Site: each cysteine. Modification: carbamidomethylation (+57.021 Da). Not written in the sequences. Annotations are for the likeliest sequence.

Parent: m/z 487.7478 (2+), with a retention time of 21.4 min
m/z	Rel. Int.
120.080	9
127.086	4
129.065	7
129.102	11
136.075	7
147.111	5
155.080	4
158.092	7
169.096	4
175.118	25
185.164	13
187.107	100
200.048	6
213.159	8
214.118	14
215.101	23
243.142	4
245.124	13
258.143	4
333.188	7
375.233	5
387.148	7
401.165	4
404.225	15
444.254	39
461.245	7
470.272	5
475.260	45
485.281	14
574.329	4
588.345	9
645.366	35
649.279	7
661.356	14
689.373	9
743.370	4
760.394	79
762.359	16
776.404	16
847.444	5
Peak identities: 175.118 [y1 +R] | 333.188 [y3 +SA] | 404.225 [y4 +A] | 475.260 [y5 +A] | 588.345 [y6 +L] | 645.366 [y7 +G] | 760.394 [y8 +D] | 215.101 [b2 +DV] | 387.148 [b4 +DG] | 158.092 [y1-17] | 743.370 [y8-17] | 187.107 [a2]
Best candidate: DVDGLAASAR
Probability correct: 99%
PTMs: none
Monoisotopic mass: 973.4829 Da
Precursor mass error: -1.9 ppm
Share of listed intensity explained: 58%
Backbone bonds with an ion: 7 of 9
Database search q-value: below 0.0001
Source protein: Elongator complex protein 1 (elpc-1, Q9N595)

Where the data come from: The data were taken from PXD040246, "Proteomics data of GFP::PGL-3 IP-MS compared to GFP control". The sample comes from Caenorhabditis elegans. Digestion of the proteins employed trypsin. Instrument = Orbitrap Exploris 480; fragmentation = HCD.